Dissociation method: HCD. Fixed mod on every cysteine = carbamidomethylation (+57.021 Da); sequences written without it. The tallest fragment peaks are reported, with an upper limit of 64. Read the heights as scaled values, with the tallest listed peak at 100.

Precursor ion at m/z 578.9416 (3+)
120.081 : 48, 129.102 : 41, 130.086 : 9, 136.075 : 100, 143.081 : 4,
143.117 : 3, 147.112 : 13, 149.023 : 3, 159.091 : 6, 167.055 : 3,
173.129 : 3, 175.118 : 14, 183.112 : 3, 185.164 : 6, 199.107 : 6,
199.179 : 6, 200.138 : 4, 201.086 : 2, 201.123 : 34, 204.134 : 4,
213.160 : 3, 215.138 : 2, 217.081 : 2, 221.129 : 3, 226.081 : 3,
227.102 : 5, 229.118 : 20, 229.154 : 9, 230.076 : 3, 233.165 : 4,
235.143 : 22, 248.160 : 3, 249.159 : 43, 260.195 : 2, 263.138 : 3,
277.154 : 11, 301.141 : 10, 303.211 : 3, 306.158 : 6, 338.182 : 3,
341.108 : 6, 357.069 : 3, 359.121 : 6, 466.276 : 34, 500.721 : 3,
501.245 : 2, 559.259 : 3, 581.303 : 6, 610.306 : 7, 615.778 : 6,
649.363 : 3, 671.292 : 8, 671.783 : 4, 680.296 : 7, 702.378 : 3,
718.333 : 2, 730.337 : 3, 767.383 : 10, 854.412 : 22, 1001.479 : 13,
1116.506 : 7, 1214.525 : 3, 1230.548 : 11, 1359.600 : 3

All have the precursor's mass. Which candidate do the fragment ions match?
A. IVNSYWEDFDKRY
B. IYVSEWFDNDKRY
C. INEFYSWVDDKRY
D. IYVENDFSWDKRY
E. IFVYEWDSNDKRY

Option D.

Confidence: very strong
Interpreted peaks: 120.081 = imm(F), 136.075 = imm(Y), 159.091 = imm(W), 201.123 = internal VE-28, 229.118 = internal VE, 230.076 = internal ND, 235.143 = internal YV-28, 249.159 = a(2), 263.138 = internal YV, 277.154 = b(2), 338.182 = y(2), 341.108 = internal END-18, 359.121 = internal END, 466.276 = y(3), 501.245 = y(7)^2, 581.303 = y(4), 615.778 = y(9)^2, 671.292 = y(10)-18^2, 671.783 = y(10)-17^2, 680.296 = y(10)^2, 767.383 = y(5), 854.412 = y(6), 1001.479 = y(7), 1116.506 = y(8), 1230.548 = y(9), 1359.600 = y(10)